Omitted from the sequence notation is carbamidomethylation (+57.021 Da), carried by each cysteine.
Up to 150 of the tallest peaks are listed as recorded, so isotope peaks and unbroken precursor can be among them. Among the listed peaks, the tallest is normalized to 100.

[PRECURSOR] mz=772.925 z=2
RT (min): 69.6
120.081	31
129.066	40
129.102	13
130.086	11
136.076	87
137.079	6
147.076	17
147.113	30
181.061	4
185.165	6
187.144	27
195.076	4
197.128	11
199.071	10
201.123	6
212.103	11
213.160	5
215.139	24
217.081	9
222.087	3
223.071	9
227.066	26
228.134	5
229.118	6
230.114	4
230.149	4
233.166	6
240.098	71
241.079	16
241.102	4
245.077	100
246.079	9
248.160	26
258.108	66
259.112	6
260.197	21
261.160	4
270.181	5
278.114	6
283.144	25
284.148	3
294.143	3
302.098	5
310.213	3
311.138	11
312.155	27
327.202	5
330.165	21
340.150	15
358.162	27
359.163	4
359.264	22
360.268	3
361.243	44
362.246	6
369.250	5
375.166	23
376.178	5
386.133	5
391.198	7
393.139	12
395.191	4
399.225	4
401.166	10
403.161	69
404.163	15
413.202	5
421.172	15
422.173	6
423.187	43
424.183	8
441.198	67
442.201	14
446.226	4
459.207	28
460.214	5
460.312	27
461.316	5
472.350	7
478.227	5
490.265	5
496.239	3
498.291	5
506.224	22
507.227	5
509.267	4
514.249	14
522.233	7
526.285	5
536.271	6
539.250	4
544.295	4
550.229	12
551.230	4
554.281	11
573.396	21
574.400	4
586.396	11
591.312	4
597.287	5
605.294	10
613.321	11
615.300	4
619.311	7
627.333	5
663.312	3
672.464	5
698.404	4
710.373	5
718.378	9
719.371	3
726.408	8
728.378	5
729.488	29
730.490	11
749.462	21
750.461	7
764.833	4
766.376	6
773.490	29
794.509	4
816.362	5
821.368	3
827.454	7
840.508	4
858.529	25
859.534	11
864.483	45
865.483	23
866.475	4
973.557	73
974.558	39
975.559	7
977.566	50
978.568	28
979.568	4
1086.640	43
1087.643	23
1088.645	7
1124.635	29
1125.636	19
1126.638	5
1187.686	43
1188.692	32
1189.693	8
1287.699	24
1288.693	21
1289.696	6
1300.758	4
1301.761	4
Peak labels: 147.113 y1; 248.160 y2; 361.243 y3; 460.312 y4; 573.396 y5; 672.464 y6; 729.488 y7; 858.529 y8; 973.557 y9; 1086.640 y10; 1187.686 y11; 245.077 b2; 358.162 b3; 459.207 b4; 816.362 b7; 129.102 y1-H2O; 130.086 y1-NH3; 230.149 y2-H2O; 227.066 b2-H2O; 340.150 b3-H2O; 441.198 b4-H2O; 554.281 b5-H2O; 217.081 a2; 330.165 a3; 270.181 internal GVL; 302.098 internal DEG; 369.250 internal GVLV; 399.225 internal EGVL; 401.166 internal DEGV; 246.079 b2 iso1; 359.163 b3 iso1; 362.246 y3 iso1; 442.201 b4-H2O iso1; 460.214 b4 iso1; 461.316 y4 iso1; 574.400 y5 iso1; 730.490 y7 iso1; 859.534 y8 iso1; 974.558 y9 iso1; 975.559 y9 iso2; 1087.643 y10 iso1; 1088.645 y10 iso2; 1188.692 y11 iso1; 1189.693 y11 iso2
Call: EDITLDEGVLVLTK 99%
Mods: none | Theoretical neutral mass: 1543.8345 Da | Matched intensity: 40% | Backbone bonds with an ion: 12 of 13 | Organism: Psylliodes chrysocephalus | Measured neutral mass: 1543.835 Da | Stretches of unproven order: E1-D2

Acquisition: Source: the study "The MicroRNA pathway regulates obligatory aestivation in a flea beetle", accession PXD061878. The analysed material came from Psylliodes chrysocephalus. Experimental condition: material: whole body, adult females (pool of 4). Enzymatic digestion was performed using trypsin. Which instrument and fragmentation? Q Exactive and HCD.